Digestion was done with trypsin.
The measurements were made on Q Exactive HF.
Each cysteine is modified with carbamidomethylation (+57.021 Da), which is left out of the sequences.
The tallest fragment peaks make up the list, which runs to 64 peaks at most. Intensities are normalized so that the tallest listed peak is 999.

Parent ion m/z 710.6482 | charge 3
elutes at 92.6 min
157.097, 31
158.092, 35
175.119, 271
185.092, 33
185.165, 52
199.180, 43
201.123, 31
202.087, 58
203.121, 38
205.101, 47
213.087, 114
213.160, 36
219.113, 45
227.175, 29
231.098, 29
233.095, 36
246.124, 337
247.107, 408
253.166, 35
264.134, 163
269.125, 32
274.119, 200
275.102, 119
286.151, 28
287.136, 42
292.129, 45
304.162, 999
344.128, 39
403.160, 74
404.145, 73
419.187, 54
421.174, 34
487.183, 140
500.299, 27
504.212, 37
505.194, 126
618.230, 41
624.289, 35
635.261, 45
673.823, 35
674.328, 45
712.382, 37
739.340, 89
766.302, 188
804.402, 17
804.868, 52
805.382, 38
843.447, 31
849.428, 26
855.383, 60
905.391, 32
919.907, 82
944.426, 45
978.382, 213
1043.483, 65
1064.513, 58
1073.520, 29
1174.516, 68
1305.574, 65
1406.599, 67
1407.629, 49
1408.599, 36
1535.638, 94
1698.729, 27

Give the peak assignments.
{"y1 +R": 175.119, "y2 +E": 304.162, "y3 +D": 419.187, "y5 +SE": 635.261, "y6 +M": 766.302, "y8 +PD": 978.382, "y10²⁺ +LR": 624.289, "y11²⁺ +V": 673.823, "y12²⁺ +M": 739.340, "y13²⁺ +M": 804.868, "y14²⁺ +T": 855.383, "y15²⁺ +E": 919.907, "b2 +QY": 292.129, "b3 +E": 421.174, "y1-NH3": 158.092, "y2-H2O": 286.151, "y2-NH3": 287.136, "y5-NH3": 618.230, "b2-H2O": 274.119, "b2-NH3": 275.102, "b3-H2O": 403.160, "b3-NH3": 404.145, "b4-H2O": 504.212, "b4-NH3": 505.194, "a2": 264.134, "PD-CO internal": 185.092, "VL-CO internal": 185.165, "TM-CO internal": 205.101, "PD internal": 213.087, "VL internal": 213.160, "ET internal": 231.098, "TM internal": 233.095, "PDM internal": 344.128, "MVLR internal": 500.299, "y11²⁺ M+1": 674.328}

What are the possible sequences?
QYETMMVLRPDMSEDER
Conf.: very high

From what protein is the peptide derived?
30S ribosomal protein S6 alpha, chloroplastic (LOC100500072, C6T002), residues 110 to 126; it is shared, with other genes numbering 1.

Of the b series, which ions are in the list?
b2 and b3.

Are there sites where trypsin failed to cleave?
Zero.